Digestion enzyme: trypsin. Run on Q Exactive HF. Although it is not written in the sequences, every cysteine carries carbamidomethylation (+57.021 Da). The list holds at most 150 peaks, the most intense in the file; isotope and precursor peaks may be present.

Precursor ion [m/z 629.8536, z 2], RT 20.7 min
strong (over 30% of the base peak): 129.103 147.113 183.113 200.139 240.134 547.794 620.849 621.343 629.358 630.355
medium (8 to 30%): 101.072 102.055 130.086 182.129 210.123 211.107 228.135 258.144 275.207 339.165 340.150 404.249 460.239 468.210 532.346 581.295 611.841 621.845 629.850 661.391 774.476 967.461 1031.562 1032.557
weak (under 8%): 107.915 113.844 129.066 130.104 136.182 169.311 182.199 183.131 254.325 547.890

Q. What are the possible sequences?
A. QVEQLEKEKK
Certainty: 99%

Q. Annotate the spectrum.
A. 129.103 y1-H2O | 621.343 parent-NH3 2+ | 620.849 parent-H2O 2+ | 147.113 y1 | 200.139 a2 | 547.794 b9-H2O 2+ | 630.355 parent 2+ 13C | 240.134 int. EK-H2O | 629.850 parent 2+ | 275.207 y2 | 1031.562 y8 | 621.845 parent-NH3 2+ 13C | 130.086 y1-NH3 | 211.107 b2-NH3 | 1032.557 y8 13C | 774.476 y6 | 661.391 y5 | 532.346 y4 | 228.135 b2 | 468.210 b4-NH3 | 210.123 b2-H2O | 258.144 int. EK | 404.249 y3 | 967.461 b8-NH3 | 102.055 imm. E | 581.295 b5-NH3 | 340.150 b3-NH3 | 339.165 b3-H2O | 101.072 a1

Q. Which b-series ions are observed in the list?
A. b2.

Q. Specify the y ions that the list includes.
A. y1, y2, y3, y4, y5, y6 and y8.

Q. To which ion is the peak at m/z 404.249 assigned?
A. The ion y3 accounts for m/z 404.249: the last 3 residues (EKK), charge 1+.